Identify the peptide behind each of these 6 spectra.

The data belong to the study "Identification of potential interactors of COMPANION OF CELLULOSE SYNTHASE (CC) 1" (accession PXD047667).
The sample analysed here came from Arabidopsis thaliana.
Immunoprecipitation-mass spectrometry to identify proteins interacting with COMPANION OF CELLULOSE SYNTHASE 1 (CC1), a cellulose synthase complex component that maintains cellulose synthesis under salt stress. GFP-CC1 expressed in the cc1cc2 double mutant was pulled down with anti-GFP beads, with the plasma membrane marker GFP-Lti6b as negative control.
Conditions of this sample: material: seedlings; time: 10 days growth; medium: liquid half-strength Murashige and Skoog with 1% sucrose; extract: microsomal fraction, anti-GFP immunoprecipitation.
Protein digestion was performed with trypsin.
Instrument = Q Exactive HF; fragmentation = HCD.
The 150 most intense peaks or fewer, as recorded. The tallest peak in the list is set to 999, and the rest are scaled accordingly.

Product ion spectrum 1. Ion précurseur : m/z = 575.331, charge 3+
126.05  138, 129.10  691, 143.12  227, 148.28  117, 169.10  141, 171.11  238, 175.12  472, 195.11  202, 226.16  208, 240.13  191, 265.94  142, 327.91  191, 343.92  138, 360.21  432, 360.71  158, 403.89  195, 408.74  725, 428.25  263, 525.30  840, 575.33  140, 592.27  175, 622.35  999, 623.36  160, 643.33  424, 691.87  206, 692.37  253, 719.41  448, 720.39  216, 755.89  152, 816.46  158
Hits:
  VAEKPKAPSPPPPPPSK, very likely, 90%
Calculated monoisotopic mass: 1722.9669 Da
Intensity explained: 67%
Peaks accounted for:
y1-H2O 129.10
a2 143.12
internal AP 169.10
b2 171.11
internal PP 195.11
internal KP 226.16
y7++ 360.21
y7++ iso1 360.71
y8++ 408.74
b4 428.25
b5 525.30
p+++ 575.33
y6 622.35
y6 iso1 623.36
y7 719.41
y8 816.46

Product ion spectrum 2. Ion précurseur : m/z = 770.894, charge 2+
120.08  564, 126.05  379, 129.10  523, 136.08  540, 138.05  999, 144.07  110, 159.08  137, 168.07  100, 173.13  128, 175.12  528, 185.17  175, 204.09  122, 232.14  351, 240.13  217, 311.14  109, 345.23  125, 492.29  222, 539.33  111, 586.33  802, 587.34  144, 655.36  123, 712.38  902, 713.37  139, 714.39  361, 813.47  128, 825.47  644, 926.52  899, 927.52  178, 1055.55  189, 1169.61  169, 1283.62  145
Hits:
  GTVNNETLGYFIGR, near certain, 99%
Calculated monoisotopic mass: 1539.7682 Da
Intensity explained: 59%
Peaks accounted for:
F immonium 120.08
Y immonium 136.08
b2 159.08
y1 175.12
y2 232.14
b3-H2O 240.13
internal YF 311.14
y3 345.23
y4 492.29
y5 655.36
y6 712.38
y7 825.47
y8 926.52
y8 iso1 927.52
y9 1055.55
y10 1169.61
y11 1283.62

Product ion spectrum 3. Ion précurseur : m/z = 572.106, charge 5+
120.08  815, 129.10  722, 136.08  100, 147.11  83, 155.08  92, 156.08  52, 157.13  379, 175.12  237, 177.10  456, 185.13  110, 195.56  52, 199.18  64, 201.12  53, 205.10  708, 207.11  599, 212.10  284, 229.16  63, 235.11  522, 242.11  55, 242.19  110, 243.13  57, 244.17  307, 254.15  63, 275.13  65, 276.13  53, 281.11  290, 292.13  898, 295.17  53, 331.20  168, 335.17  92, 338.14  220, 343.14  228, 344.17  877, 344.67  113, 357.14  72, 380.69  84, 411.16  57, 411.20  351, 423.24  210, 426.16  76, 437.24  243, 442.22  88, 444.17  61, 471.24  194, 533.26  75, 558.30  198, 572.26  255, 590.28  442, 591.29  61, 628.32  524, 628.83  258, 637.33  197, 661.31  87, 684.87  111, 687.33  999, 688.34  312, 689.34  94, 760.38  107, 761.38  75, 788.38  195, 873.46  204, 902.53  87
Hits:
  ALSDHHVLLEGTLLKPNMVTPGSDSPK, near certain, 99%
Calculated monoisotopic mass: 2855.4851 Da
Intensity explained: 51%
Peaks accounted for:
y1-H2O 129.10
y1 147.11
a2 157.13
b2 185.13
internal PGS 242.11
y2 244.17
b3-H2O 254.15
y3 331.20
y7-H2O++ 335.17
internal PNM 343.14
y7++ 344.17
y7++ iso1 344.67
internal PGSD 357.14
b7++ 380.69
b8++ 437.24
internal PNMV 442.22
internal PGSDS 444.17
internal KPNM 471.24
y5 533.26
b10++ 558.30
y6 590.28
b12-H2O++ 628.32
b12++ 637.33
b6 661.31
b13-H2O++ 684.87
y7 687.33
y7 iso1 688.34
y7 iso2 689.34
b7 760.38
b7 iso1 761.38
y8 788.38
b8 873.46

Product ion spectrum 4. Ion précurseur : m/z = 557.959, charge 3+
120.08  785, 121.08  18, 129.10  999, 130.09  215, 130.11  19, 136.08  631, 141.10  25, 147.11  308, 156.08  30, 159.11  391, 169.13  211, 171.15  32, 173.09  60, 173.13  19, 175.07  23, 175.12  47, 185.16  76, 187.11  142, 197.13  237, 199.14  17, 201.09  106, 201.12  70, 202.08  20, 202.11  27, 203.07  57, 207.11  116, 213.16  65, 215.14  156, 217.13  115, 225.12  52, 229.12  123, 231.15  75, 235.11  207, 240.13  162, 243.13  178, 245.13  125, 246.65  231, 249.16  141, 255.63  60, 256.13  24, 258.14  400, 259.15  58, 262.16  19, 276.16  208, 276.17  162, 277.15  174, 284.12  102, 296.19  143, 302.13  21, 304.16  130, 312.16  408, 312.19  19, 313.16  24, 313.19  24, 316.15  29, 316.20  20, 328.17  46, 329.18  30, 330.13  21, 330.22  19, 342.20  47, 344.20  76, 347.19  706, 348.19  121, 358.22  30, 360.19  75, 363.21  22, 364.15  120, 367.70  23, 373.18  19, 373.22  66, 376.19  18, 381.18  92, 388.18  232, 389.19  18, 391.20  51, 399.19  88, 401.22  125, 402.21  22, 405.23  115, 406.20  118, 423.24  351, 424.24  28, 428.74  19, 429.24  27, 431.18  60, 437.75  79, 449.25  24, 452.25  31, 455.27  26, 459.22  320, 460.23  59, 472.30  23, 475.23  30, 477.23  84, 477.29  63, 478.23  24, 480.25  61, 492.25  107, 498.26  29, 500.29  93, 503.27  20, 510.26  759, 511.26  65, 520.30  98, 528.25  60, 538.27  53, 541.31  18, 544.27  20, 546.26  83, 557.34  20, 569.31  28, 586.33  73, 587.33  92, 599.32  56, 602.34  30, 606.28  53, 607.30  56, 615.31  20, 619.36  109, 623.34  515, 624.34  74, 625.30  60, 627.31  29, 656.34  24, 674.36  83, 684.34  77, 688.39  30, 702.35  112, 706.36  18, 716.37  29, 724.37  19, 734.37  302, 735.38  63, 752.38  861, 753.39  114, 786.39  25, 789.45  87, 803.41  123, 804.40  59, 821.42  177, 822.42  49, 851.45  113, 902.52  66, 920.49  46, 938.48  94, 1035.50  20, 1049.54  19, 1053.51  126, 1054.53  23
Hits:
  FKFPVDSVELYAEK, near certain, 99%
Calculated monoisotopic mass: 1670.8556 Da
Intensity explained: 77%
Peaks accounted for:
F immonium 120.08
F immonium iso1 121.08
y1-H2O 129.10
y1-NH3 130.09
y1-H2O iso1 130.11
Y immonium 136.08
y1 147.11
internal SV-CO 159.11
internal PV-CO 169.13
internal AE-CO 173.09
internal DS-CO 175.07
internal SV 187.11
internal PV 197.13
internal AE 201.09
internal VE-CO 201.12
internal DS 203.07
internal YA-CO 207.11
internal EL-CO 215.14
internal FP-CO 217.13
internal EL-H2O 225.12
internal VE 229.12
internal YA 235.11
internal EL 243.13
internal FP 245.13
internal LY-CO 249.16
y4++ 255.63
y2-H2O 258.14
y2-H2O iso1 259.15
y2 276.16
b2 276.17
internal LY 277.15
internal VDS-H2O 284.12
internal VDS 302.13
internal PVD 312.16
internal PVD iso1 313.16
internal SVE 316.15
y3-H2O 329.18
internal VEL 342.20
internal FPV 344.20
y3 347.19
internal LYA 348.19
internal YAE 364.15
b6++ 367.70
internal KFP 373.22
internal ELY-H2O 388.18
internal ELY-H2O iso1 389.19
internal PVDS 399.19
b7-H2O++ 402.21
b3-H2O 405.23
internal ELY 406.20
b3 423.24
b3 iso1 424.24
internal SVEL 429.24
internal DSVE 431.18
internal FPVD 459.22
internal FPVD iso1 460.23
internal ELYA 477.23
internal PVDSV 498.26
b4-NH3 503.27
y4 510.26
y4 iso1 511.26
b4 520.30
b5-NH3 602.34
b5 619.36
y5 623.34
y5 iso1 624.34
b6-H2O 716.37
y6 752.38
y6 iso1 753.39
b7-H2O 803.41
b7-H2O iso1 804.40
b7 821.42
b7 iso1 822.42
y7 851.45
b8 920.49
y8 938.48
y9-H2O 1035.50
b9 1049.54
y9 1053.51

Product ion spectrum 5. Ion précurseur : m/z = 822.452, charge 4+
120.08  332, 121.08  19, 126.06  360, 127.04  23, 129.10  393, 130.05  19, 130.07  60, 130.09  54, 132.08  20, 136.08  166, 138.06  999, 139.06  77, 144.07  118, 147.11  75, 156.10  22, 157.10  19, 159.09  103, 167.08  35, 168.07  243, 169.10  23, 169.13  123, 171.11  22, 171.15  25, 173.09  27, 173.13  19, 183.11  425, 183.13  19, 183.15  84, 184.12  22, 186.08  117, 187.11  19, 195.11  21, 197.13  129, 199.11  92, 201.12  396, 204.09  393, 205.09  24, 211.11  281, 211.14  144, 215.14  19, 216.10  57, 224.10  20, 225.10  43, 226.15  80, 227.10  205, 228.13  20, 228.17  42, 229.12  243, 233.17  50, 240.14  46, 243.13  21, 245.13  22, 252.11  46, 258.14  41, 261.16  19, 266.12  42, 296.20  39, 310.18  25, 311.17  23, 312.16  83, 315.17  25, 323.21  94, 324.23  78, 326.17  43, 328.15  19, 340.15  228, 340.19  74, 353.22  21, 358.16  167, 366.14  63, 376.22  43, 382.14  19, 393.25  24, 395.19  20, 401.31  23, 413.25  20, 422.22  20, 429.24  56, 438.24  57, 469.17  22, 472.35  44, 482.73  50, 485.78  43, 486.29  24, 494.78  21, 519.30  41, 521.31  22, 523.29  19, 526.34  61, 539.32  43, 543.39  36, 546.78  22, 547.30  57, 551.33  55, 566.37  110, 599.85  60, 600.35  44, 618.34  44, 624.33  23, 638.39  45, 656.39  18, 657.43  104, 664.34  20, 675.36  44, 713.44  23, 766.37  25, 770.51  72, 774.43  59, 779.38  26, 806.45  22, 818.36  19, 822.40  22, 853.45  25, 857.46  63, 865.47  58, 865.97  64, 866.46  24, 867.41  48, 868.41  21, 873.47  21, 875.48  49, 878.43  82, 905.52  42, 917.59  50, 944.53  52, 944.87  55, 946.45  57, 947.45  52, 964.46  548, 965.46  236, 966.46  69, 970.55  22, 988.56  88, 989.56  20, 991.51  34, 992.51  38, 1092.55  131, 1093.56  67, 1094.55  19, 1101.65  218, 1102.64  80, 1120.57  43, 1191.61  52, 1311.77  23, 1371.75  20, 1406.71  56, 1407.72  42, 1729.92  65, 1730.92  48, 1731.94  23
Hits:
  EVEVPVVGGHAGVTILPLLSQVKPPC[+57.0215]SFTQK, very likely, 90%
Calculated monoisotopic mass: 3285.7795 Da
Intensity explained: 38%
Peaks accounted for:
F immonium 120.08
F immonium iso1 121.08
y1-H2O 129.10
y1-NH3 130.09
y1 147.11
a2 201.12
b2-H2O 211.11
internal AGV 228.13
b2 229.12
internal GGH 252.11
y2-NH3 258.14
internal GHA 266.12
internal VPV 296.20
internal SQV 315.17
internal KPP 323.21
internal ILP 324.23
internal EVP 326.17
b3-H2O 340.15
internal PVVG 353.22
b3 358.16
y3 376.22
y8++ 482.73
y4 523.29
internal PLLSQ 539.32
y9++ 546.78
internal PVVGGH 547.30
internal PLLSQV 638.39
y15++ 865.47
y15++ iso1 865.97
b9 866.46
y7 867.41
y7 iso1 868.41
y8-H2O 946.45
y8-H2O iso1 947.45
y8 964.46
y8 iso1 965.46
y8 iso2 966.46
y9 1092.55
y9 iso1 1093.56
y10 1191.61
y12 1406.71
y12 iso1 1407.72
y15 1729.92
y15 iso1 1730.92

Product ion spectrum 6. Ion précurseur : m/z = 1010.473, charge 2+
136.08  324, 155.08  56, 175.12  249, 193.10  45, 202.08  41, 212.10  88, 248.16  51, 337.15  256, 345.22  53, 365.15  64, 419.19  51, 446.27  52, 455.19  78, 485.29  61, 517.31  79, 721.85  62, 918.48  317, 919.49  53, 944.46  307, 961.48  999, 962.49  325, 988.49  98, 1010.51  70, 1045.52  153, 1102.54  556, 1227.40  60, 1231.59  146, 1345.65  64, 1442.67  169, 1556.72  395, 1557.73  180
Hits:
  SGGYVGGPNEGGGGGGGWATAVR, very likely, 90%
Calculated monoisotopic mass: 2018.9195 Da
Intensity explained: 56%
Peaks accounted for:
Y immonium 136.08
internal GP 155.08
y1 175.12
b3 202.08
internal PN 212.10
a4 337.15
y3 345.22
b4 365.15
y4 446.27
internal PNEGG 455.19
y5 517.31
y16++ 721.85
y11 988.49
y12 1045.52
y13 1102.54
y14 1231.59
y16 1442.67
y18 1556.72
y18 iso1 1557.73